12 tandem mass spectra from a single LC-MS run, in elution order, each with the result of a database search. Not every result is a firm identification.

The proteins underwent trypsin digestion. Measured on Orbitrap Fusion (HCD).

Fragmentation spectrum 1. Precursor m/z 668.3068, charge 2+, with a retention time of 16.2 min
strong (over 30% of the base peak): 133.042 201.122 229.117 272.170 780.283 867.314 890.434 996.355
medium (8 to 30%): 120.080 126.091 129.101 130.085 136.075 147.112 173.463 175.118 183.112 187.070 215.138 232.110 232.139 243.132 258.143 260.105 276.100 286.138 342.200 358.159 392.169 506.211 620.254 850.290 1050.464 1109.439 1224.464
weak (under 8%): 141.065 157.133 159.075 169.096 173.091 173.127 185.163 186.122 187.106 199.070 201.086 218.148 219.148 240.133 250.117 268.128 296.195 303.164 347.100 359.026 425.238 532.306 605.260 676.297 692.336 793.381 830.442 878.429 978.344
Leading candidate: ADVC(+57.02)PTC(+57.02)GTNLK
Confidence in the match: very strong, 99%
Peak assignments: 129.101 = y1-H2O, 130.085 = y1-NH3, 133.042 = imm C(cam), 147.112 = y1, 159.075 = a2, 187.070 = b2, 258.143 = a3, 268.128 = b3-H2O, 286.138 = b3, 532.306 = y5, 692.336 = y6, 793.381 = y7, 890.434 = y8, 1050.464 = y9

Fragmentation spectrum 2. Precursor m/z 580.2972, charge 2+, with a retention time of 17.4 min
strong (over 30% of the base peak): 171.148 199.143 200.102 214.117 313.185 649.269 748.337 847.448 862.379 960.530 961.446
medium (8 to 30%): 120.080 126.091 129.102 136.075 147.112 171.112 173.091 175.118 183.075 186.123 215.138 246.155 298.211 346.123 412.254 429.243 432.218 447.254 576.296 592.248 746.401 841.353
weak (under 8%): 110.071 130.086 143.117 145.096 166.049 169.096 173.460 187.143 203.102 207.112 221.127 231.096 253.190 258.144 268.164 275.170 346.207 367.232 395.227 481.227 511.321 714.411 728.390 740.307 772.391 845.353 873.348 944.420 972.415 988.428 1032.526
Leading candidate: VVVNHHDPDK
Confidence in the match: weak, 60%
Peak assignments: 110.071 = imm H, 129.102 = y1-H2O, 130.086 = y1-NH3, 147.112 = y1, 171.148 = a2, 199.143 = b2, 298.211 = b3, 313.185 = internal VVN, 395.227 = b4-NH3, 412.254 = b4, 481.227 = y8++, 748.337 = y6, 845.353 = y7-NH3, 862.379 = y7, 944.420 = y8-NH3, 961.446 = y8

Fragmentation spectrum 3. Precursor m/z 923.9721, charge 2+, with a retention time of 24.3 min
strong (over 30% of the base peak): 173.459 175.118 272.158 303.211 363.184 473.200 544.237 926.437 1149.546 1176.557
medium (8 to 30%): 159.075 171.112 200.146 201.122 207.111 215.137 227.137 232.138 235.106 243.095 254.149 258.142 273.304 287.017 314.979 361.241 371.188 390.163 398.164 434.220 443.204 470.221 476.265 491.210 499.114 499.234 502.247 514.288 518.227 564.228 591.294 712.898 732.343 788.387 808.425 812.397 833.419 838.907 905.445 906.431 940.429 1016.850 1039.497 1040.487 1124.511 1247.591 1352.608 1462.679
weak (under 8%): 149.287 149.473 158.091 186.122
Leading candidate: GITINTAHVEYQ(+0.98)TDKR
Confidence in the match: strong, 90%
Peak assignments: 158.091 = y1-NH3, 171.112 = b2, 175.118 = y1, 254.149 = b3-H2O, 272.158 = b3, 303.211 = y2, 591.294 = b11-H2O++, 788.387 = y13++, 808.425 = b8, 838.907 = y14++, 940.429 = y7, 1039.497 = y8, 1176.557 = y9, 1247.591 = y10, 1462.679 = y12

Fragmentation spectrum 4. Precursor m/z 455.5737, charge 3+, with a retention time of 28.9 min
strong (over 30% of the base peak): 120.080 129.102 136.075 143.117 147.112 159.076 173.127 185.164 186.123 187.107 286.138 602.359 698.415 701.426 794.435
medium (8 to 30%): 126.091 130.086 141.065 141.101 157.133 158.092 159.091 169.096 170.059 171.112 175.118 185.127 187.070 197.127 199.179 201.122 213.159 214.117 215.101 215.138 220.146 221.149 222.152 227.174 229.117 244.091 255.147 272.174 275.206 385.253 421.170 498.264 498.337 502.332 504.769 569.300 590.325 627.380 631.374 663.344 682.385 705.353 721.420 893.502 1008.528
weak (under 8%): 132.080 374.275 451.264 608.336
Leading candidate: unidentified

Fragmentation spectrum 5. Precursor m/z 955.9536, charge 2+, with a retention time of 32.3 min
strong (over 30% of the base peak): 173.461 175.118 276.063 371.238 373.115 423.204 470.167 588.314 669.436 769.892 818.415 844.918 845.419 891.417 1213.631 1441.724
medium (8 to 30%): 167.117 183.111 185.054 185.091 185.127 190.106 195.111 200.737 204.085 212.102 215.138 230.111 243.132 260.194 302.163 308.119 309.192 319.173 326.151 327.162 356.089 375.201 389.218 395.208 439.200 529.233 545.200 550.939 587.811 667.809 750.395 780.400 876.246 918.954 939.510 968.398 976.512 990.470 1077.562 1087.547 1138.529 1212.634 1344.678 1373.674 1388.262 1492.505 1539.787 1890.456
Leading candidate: C(+57.02)DPPPMPTC(+57.02)AN(+0.98)GLKPVR
Confidence in the match: very strong, 98%
Peak assignments: 175.118 = y1, 276.063 = b2, 326.151 = internal PPM, 371.238 = y3, 373.115 = b3, 423.204 = internal PPPM, 470.167 = b4, 545.200 = internal PTC(+57.02)AN(+0.98), 669.436 = y6, 769.892 = y14++, 818.415 = y15++, 1213.631 = y11, 1344.678 = y12, 1441.724 = y13

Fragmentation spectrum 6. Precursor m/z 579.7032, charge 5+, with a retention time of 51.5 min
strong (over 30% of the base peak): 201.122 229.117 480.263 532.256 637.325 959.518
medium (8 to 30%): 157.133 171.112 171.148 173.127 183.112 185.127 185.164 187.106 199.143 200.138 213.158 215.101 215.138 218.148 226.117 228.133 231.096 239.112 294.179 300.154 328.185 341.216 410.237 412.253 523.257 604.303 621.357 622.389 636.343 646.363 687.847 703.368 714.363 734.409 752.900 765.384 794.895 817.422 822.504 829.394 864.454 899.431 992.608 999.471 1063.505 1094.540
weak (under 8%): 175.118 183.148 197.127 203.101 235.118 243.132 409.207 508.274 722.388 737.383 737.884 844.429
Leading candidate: TVHGAGIEVTEIVDVTPLPHN(+0.98)GC(+57.02)RPPK
Confidence in the match: very strong, 98%
Peak assignments: 171.112 = y3++, 173.127 = a2, 183.112 = b2-H2O, 201.122 = b2, 300.154 = internal GIE, 328.185 = internal IVD, 341.216 = y3, 523.257 = b6, 532.256 = y9++, 636.343 = b7, 637.325 = y11++, 687.847 = y12++, 714.363 = y6, 737.383 = y13++, 737.884 = y13++ isotope, 765.384 = b8, 794.895 = y14++, 829.394 = y7, 844.429 = y15++, 864.454 = b9, 1063.505 = y9, 1094.540 = b11

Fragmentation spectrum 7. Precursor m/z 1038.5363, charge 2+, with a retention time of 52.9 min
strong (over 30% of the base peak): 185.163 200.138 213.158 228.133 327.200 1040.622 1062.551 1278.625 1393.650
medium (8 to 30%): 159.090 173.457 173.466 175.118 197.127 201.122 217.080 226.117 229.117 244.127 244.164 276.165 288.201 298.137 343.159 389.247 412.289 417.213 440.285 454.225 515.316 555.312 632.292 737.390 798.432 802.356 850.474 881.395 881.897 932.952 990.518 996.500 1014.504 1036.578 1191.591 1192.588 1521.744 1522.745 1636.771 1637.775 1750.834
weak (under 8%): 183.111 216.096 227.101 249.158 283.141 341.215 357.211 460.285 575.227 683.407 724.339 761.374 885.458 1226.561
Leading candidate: VINLDKDSEPDIYNAITR
Confidence in the match: moderate, 75%
Peak assignments: 175.118 = y1, 185.163 = a2, 200.138 = internal IN-CO, 201.122 = internal LD-CO, 213.158 = b2, 217.080 = internal SE, 227.101 = internal EP, 228.133 = internal IN, 229.117 = internal LD, 244.127 = internal DK, 276.165 = y2, 327.200 = b3, 341.215 = internal INL, 343.159 = internal NLD, 357.211 = internal LDK, 389.247 = y3, 412.289 = a4, 440.285 = b4, 460.285 = y4, 555.312 = b5, 683.407 = b6, 737.390 = y6, 761.374 = y13++, 798.432 = b7, 850.474 = y7, 885.458 = b8, 996.500 = b9-H2O, 1014.504 = b9, 1062.551 = y9, 1191.591 = y10, 1192.588 = y10 isotope, 1278.625 = y11, 1393.650 = y12, 1521.744 = y13, 1522.745 = y13 isotope, 1636.771 = y14, 1637.775 = y14 isotope

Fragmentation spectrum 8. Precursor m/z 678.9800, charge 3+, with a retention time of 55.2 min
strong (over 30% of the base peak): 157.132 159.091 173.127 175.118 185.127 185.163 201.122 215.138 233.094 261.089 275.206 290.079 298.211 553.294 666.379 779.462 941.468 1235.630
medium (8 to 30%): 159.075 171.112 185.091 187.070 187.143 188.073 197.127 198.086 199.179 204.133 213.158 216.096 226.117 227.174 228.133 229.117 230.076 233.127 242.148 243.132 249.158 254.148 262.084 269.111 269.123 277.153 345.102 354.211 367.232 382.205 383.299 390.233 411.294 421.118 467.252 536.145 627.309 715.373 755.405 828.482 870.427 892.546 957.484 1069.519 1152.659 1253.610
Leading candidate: MEC(+57.02)DMESPYILIYDKK
Confidence in the match: moderate, 75%
Peak assignments: 233.094 = a2, 261.089 = b2, 275.206 = y2, 277.153 = y4++, 390.233 = y3, 421.118 = b3, 536.145 = b4, 553.294 = y4, 666.379 = y5, 779.462 = y6, 892.546 = y7, 1152.659 = y9

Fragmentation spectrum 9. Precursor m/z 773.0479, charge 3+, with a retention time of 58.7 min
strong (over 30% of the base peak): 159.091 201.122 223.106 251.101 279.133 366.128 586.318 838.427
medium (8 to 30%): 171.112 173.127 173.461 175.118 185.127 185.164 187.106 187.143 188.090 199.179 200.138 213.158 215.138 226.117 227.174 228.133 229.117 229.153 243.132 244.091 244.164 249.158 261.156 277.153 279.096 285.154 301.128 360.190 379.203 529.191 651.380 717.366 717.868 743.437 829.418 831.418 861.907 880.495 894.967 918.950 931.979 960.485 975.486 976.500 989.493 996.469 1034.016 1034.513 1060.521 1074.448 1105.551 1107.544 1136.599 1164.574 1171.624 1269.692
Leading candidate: SYDYIEIFDGPHHSSPLIAR
Confidence in the match: strong, 90%
Peak assignments: 175.118 = y1, 223.106 = a2, 251.101 = b2, 366.128 = b3, 529.191 = b4, 586.318 = y11++, 717.366 = y13++, 717.868 = y13++ isotope, 743.437 = y7, 829.418 = y15-H2O++, 838.427 = y15++, 880.495 = y8, 894.967 = y16++, 976.500 = y17++, 1034.016 = y18++, 1034.513 = y18++ isotope, 1171.624 = y11

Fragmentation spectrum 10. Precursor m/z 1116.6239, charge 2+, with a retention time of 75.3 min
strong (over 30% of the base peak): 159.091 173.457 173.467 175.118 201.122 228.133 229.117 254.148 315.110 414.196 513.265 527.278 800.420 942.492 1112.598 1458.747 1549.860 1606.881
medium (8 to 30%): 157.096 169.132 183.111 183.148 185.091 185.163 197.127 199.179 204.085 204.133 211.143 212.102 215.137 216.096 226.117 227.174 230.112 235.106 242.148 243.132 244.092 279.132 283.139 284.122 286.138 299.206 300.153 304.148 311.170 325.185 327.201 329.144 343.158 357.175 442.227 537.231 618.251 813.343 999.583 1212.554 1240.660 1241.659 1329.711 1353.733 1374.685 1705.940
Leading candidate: LGGVQ(+0.98)AVGPVLQGLAAPVNDLSR
Confidence in the match: strong, 90%
Peak assignments: 175.118 = y1, 228.133 = b3, 242.148 = internal GLA, 254.148 = internal VGP, 286.138 = internal GVQ(+0.98), 299.206 = a4, 300.153 = internal VQ(+0.98)A, 311.170 = internal PVN, 325.185 = internal AVGP, 327.201 = b4, 329.144 = internal VND, 343.158 = internal NDL, 357.175 = internal GVQ(+0.98)A, 442.227 = internal VNDL, 527.278 = b6, 800.420 = y7, 942.492 = y9, 1112.598 = y11, 1240.660 = y12, 1241.659 = y12 isotope, 1353.733 = y13, 1549.860 = y15, 1606.881 = y16, 1705.940 = y17

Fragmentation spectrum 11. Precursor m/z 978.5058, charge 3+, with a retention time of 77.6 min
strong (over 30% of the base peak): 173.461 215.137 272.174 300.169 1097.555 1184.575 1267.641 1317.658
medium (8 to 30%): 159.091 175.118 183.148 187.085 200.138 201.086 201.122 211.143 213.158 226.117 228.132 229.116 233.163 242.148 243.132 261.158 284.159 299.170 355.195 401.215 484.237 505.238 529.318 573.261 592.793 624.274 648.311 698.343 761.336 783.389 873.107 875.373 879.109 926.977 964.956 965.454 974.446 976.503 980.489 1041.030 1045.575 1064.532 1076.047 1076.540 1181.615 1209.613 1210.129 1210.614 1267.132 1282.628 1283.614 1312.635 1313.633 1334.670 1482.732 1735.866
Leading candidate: LWTNGPIAEVLQQ(+0.98)GLQPIVNHTTC(+57.02)SR
Confidence in the match: very weak, 35%
Not ruled out: LWTNGPIAEVLQ(+0.98)QGLQPIVNHTTC(+57.02)SR, very weak, 35%; LWTN(+0.98)GPIAEVLQQGLQPIVNHTTC(+57.02)SR, very weak, 25%
Peak assignments for the first candidate: 159.091 = imm W, 175.118 = y1, 183.148 = internal PI-CO, 201.086 = internal AE, 201.122 = internal EV-CO, 211.143 = internal PI, 213.158 = internal VL, 226.117 = internal QP, 229.116 = internal EV, 242.148 = internal LQ, 272.174 = a2, 299.170 = internal GLQ, 300.169 = b2, 401.215 = b3, 592.793 = y10++, 624.274 = y5, 648.311 = y11-NH3++, 761.336 = y6, 875.373 = y7, 926.977 = y16++, 965.454 = b9-NH3, 974.446 = y8, 976.503 = y17++, 1041.030 = y18++, 1064.532 = b10-NH3, 1076.540 = y19++, 1181.615 = y21++, 1184.575 = y10, 1210.129 = y22++, 1267.132 = y23++, 1267.641 = y23++ isotope, 1312.635 = y11, 1313.633 = y11 isotope, 1317.658 = y24++, 1482.732 = y13

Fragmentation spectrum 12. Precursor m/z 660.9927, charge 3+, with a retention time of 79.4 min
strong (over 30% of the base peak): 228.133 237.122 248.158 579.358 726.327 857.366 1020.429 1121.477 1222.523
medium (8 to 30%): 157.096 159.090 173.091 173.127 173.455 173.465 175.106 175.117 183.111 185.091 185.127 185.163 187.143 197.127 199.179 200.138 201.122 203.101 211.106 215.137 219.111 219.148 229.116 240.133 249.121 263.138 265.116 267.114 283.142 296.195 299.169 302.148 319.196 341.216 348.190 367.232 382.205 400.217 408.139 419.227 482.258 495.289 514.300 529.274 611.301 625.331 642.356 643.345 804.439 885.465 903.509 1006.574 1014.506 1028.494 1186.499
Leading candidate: no peptide assigned